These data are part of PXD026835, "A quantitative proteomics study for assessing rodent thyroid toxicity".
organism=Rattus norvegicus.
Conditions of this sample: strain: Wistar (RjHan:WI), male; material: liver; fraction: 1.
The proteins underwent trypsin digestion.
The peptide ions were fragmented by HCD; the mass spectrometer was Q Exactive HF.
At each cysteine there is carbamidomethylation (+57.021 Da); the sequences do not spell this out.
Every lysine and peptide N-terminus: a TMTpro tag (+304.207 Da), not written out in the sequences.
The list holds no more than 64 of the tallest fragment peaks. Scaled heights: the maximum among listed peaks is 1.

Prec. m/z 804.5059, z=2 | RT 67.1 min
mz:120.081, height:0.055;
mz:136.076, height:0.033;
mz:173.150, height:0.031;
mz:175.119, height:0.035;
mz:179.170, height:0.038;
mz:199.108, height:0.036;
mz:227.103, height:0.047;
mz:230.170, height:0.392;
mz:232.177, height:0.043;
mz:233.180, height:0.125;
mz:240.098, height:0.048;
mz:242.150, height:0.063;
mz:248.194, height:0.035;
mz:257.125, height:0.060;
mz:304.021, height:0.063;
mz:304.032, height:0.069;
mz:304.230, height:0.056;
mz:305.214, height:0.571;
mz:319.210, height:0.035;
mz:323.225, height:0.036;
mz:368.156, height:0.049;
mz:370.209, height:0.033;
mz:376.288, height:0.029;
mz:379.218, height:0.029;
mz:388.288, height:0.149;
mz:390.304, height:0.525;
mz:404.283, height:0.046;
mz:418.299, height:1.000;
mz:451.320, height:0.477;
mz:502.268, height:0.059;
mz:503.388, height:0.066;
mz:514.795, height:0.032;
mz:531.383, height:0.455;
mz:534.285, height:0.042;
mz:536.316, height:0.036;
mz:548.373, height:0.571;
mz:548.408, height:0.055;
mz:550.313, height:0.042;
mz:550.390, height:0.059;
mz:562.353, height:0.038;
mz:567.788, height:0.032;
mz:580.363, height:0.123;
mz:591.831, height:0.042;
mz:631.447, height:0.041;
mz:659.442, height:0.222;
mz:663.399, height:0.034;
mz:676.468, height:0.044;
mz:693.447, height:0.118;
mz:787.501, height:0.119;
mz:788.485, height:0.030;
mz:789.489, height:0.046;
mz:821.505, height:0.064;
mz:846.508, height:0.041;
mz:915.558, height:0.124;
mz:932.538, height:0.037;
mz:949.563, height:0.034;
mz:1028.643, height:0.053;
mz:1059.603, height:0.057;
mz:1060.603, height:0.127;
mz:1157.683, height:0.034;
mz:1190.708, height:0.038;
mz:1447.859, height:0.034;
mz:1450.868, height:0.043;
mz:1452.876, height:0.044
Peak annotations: 451.320 (y1) | 580.363 (y2) | 693.447 (y3) | 821.505 (y4) | 949.563 (y5) | 1190.708 (y7) | 418.299 (b1) | 531.383 (b2) | 659.442 (b3) | 787.501 (b4) | 915.558 (b5) | 1028.643 (b6) | 1157.683 (b7) | 562.353 (y2-18) | 932.538 (y5-17) | 1059.603 (y6-18) | 1060.603 (y6-17) | 390.304 (a1) | 503.388 (a2) | 631.447 (a3) | 242.150 (internal IQ) | 257.125 (internal QQ) | 370.209 (internal IQQ) | 305.214 (whole tag)
Shortlist:
1. LIQQQLEK | 99%
Mods: only the fixed ones | Mass error: +4.3 ppm | Share of listed intensity explained: 62% | Cleavages seen: 7 of 7 | Precursor neutral mass: 1606.997 Da